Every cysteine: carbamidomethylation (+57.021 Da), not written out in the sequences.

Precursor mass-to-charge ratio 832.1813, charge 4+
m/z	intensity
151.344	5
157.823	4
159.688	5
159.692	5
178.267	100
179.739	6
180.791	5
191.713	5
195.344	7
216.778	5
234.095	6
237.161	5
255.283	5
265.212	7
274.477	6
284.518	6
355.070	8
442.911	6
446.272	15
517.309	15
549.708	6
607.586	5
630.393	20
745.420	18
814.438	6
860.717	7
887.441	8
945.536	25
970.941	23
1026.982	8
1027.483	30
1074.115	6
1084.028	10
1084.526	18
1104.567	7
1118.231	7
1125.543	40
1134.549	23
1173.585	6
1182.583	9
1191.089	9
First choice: KYLNQFENCCGLREGAILTLLSDIASALR
Confidence: probable, 90%
Mods: only the fixed ones
Molecular formula: C144H237N41O45S2
Calculated mass: 3324.6959 Da
Mass error: +0.1 ppm
Share of listed intensity explained: 50%
Protein's organism: Homo sapiens
Observed mass: 3324.696 Da
Labelled peaks: 446.272 (y4), 517.309 (y5), 630.393 (y6), 745.420 (y7), 945.536 (y9), 970.941 (b16²⁺), 1027.483 (b17²⁺), 1084.028 (b18²⁺), 1134.549 (b19²⁺), 1191.089 (b20²⁺), 814.438 (y8-H2O), 1125.543 (b19-H2O²⁺), 1182.583 (b20-NH3²⁺), 1084.526 (b18²⁺ iso1)

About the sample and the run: The sample material stems from Homo sapiens. Recorded for this sample: material: recombinant IKKbeta with IkBalpha peptide. The peptides result from digestion with trypsin. Data were collected on Orbitrap Fusion Lumos.